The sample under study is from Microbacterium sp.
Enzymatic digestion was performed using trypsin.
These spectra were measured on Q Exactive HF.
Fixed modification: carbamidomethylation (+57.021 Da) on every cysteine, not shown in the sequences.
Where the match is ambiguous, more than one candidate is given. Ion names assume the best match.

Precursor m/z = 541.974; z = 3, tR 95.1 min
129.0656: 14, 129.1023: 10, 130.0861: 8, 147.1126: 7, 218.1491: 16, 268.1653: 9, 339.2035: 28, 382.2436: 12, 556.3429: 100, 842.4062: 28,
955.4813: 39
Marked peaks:
147.1126	y1 +K
218.1491	y2 +A
556.3429	y6
129.0656	b2 +AG
842.4062	b8
955.4813	b9 +L
129.1023	y1-H2O
130.0861	y1-NH3
268.1653	internal IPG
339.2035	internal PGLA
Top candidate: AGEDALRELIPGLAAK, 0.90
Mods: none
Calculated mass: 1622.8992 Da
Matched intensity: 96%
Observed mass: 1622.900 Da